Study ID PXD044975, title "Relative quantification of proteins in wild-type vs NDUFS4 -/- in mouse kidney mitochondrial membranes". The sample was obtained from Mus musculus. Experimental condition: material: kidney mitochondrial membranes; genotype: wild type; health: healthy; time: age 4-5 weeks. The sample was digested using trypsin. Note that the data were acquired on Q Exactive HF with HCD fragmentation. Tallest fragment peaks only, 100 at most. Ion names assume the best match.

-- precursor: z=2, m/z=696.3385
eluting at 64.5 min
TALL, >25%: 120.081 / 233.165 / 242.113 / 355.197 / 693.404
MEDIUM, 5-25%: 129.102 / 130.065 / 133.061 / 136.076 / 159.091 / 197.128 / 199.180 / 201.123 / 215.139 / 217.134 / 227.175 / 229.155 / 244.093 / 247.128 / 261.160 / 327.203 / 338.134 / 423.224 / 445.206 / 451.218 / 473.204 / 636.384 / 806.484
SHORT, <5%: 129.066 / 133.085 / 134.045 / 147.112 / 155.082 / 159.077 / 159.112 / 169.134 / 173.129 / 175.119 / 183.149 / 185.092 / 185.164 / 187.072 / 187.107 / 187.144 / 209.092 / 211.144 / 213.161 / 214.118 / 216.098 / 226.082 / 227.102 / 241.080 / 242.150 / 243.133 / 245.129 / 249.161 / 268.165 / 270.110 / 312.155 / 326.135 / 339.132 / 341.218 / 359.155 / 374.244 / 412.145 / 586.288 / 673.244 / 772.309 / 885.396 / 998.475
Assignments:
  120.081 Imm-F
  134.045 y1
  216.098 a2
  226.082 b2-H2O
  244.093 b2
  247.128 y2
  374.244 internal LLF
  412.145 b4-H2O
  673.244 b6
  772.309 b7
  885.396 b8
  998.475 b9
Suggested sequence: DQEGQDVLLFID (confidence 90%)
PTMs: none
Formula: C61H94N14O23
Share of listed intensity explained: 27%
Bonds covered: 7 of 11
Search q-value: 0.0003
From protein: ATP synthase F(1) complex catalytic subunit beta, mitochondrial (Atp5f1b, P56480)
Species: Mus musculus